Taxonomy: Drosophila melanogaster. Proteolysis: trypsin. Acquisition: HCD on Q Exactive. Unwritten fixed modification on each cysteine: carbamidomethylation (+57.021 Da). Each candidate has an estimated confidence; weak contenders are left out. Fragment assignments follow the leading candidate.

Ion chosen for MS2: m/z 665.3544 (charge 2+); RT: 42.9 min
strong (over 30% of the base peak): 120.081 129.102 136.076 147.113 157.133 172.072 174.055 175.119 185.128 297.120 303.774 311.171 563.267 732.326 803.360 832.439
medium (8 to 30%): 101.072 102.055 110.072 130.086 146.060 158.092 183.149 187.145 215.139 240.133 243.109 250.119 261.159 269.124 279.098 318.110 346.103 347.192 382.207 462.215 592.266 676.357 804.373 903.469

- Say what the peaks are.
  y1	147.113
y3	347.192
y4	462.215
y5	563.267
y6	676.357
y8	832.439
y9	903.469
b2	185.128
y1-H2O	129.102
y1-NH3	130.086
a2	157.133
GNA internal	243.109
imm E	102.055

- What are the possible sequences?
  ALGNAAGVLTDAEK
ID confidence: 99%

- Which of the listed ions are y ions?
  y1, y3, y4, y5, y6, y8 and y9.